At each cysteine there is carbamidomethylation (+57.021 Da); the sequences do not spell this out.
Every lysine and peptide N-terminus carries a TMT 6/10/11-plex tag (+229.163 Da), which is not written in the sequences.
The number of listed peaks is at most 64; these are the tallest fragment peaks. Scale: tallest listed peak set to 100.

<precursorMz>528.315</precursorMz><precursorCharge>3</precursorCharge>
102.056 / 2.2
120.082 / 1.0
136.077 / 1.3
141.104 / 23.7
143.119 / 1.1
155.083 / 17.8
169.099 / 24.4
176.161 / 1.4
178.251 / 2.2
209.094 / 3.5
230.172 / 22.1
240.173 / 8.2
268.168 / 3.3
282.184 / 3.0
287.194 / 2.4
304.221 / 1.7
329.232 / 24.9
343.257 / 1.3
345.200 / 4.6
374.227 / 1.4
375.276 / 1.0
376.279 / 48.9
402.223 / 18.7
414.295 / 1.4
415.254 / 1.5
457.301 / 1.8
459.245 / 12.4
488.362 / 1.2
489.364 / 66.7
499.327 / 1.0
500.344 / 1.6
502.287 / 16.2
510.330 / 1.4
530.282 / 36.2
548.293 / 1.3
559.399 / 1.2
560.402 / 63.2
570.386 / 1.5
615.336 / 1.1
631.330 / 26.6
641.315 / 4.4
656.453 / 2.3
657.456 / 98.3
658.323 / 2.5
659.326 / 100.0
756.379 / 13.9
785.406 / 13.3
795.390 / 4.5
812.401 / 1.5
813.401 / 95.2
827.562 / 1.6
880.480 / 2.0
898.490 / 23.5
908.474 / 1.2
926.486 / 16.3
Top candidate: GDGAEPGLPALK
Reliability: very high, 99%
PTMs: only the fixed ones; Elemental formula: C65[13C]8H121N15[15N]2O21; Backbone bonds with an ion: 11 of 11; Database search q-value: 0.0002; Source protein: Methionyl-tRNA formyltransferase (fmt, B8FS80); Residues: 254-265
Ion assignments: 659.326 [b(5)]; 657.456 [y(4)]; 813.401 [b(7)]; 489.364 [y(2)]; 560.402 [y(3)]; 376.279 [y(1)]; 530.282 [b(4)]; 631.330 [a(5)]; 329.232 [y(4)^2+]; 169.099 [int. PA]; 141.104 [int. PA-CO]; 898.490 [a(8)]; 230.172 [intact tag]; 402.223 [b(2)]; 155.083 [int. PG]; 926.486 [b(8)]; 502.287 [a(4)]; 756.379 [b(6)]; 785.406 [a(7)]; 459.245 [b(3)]; 795.390 [b(7)-H2O]; 641.315 [b(5)-H2O]; 268.168 [int. PGL]; 282.184 [int. LPA]; 287.194 [b(1)]; 102.056 [immonium E]; 827.562 [y(6)]; 374.227 [a(2)]; 908.474 [b(8)-H2O]

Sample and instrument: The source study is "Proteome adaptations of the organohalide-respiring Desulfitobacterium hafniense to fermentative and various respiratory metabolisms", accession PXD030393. The sample analysed here came from Desulfitobacterium hafniense DCB-2. Sample conditions: strain: DCB-2; material: cells; extract: OFF-Gel peptide fraction; fraction: 01. Proteins were cut into peptides with trypsin. Setup: Orbitrap Fusion Lumos, HCD.